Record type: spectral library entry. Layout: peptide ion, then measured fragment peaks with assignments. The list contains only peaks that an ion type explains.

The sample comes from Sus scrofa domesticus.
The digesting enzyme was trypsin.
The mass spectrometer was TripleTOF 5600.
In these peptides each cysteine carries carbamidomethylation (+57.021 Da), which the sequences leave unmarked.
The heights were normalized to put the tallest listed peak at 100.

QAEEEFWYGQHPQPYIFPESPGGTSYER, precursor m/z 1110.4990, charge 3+
172.109|6 a2
175.121|5 y1
241.082|13 int. EE-H2O
259.092|11 int. EE
261.125|6 int. PY
312.117|13 b3-NH3
323.149|6 int. GQH
329.141|6 b3
374.171|5 int. FPE
388.133|13 int. EEE
440.174|7 b4-H2O
570.206|19 b5-NH3
590.273|6 y11 2+
655.293|6 y5
663.810|6 y12 2+
712.331|10 y6
716.292|11 b6-H2O
769.352|8 y7
849.390|7 y8-NH3
866.407|38 y8
902.354|5 b7-H2O
903.349|7 b7-NH3
953.424|36 y9
954.448|8 y17-NH3 2+
962.951|6 y17 2+
1104.828|5 p-NH3 3+
1161.508|6 y11-H2O
1162.494|6 y11-NH3
1179.524|100 y11
1326.594|53 y12
1372.133|10 y23 2+
1387.565|11 b11-H2O
1436.669|9 y24 2+
1439.683|19 y13
2247.058|11 y20
2410.109|13 y21
2596.193|10 y22
Reliability: high

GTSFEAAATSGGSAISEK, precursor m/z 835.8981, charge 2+
120.083|20 F immonium
129.104|8 y1-H2O
228.097|22 b3-H2O
235.110|26 int. SF
348.157|25 int. FEA
363.185|47 y3
375.161|14 b4-H2O
476.273|33 y4
547.313|23 y5
575.248|20 b6-H2O
593.246|17 b6
646.276|39 b7-H2O
664.307|24 b7
717.326|39 b8-H2O
748.374|96 y8
818.383|17 b9-H2O
936.458|100 y10
1007.507|70 y11
1078.535|89 y12
1132.539|14 y13-NH3
1149.583|69 y13
1278.623|18 y14
Reliability: high

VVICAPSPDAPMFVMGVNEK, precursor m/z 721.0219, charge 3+
120.079|9 F immonium
171.149|8 a2
199.142|13 b2
201.106|24 int. PM-CO
213.087|17 int. PD
229.099|18 int. PM
244.093|8 int. NE
256.127|6 int. APS
258.144|11 y2-H2O
274.121|14 int. IC
276.159|6 y2
284.125|21 int. PDA
288.138|7 int. VMG
345.159|11 int. ICA
373.172|14 y3-NH3
376.172|17 int. PMF
390.198|34 y3
397.169|19 int. PSPD
468.209|15 int. PSPDA
475.237|11 int. PMFV
489.262|9 y4
515.301|8 a5
543.296|28 b5
546.287|68 y5
567.284|6 y10-H2O 2+
659.319|7 y6-H2O
660.301|7 y6-NH3
677.326|85 y6
727.382|20 b7
776.394|76 y7
809.893|8 y15 2+
923.466|100 y8
939.467|15 b9
1010.494|51 b10
1054.506|42 y9
1107.548|13 b11
1151.561|62 y10
1222.592|9 y11
1238.591|21 b12
1434.659|7 y13
Reliability: high

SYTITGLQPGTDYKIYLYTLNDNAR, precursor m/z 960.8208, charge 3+
223.106|44 a2
251.104|22 b2
272.163|15 int. ITG
334.138|49 b3-H2O
343.167|16 y3-NH3
352.151|56 b3
360.197|31 y3
371.159|23 int. PGTD
589.260|16 y5
605.293|10 b6-H2O
662.319|35 int. PGTDYK
702.353|10 y6
736.391|10 b7
846.439|16 b8-H2O
864.446|10 b8
881.429|10 y14 2+
966.470|59 y8
1079.550|61 y9
1149.575|13 y20-NH3 2+
1242.608|100 y10
1265.144|13 y22 2+
1355.695|54 y11
1483.815|16 y12
2017.021|45 y17
2315.185|25 y20
2416.210|28 y21
Reliability: high

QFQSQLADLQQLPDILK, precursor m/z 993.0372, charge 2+
129.102|8 y1-H2O
216.098|14 int. QS
248.137|12 a2
259.112|9 b2-NH3
387.169|40 b3-NH3
404.197|26 b3
457.239|8 int. QSQL
474.194|15 b4-NH3
485.234|8 int. DLQQ
491.220|9 b4
585.352|100 y5
698.454|17 y6
715.332|21 b6-NH3
826.514|17 y7
900.416|12 b8-H2O
901.407|23 b8-NH3
918.416|14 b8
937.537|26 y8-NH3
954.565|15 y8
984.029|52 p-H2O 2+
1013.515|9 b9-H2O
1067.643|26 y9
1182.655|47 y10
1253.709|88 y11
1287.630|15 b11
1348.803|12 y12-H2O
1366.787|43 y12
1382.719|9 b12-H2O
1383.663|9 b12-NH3
1400.713|20 b12
1494.836|15 y13
Reliability: high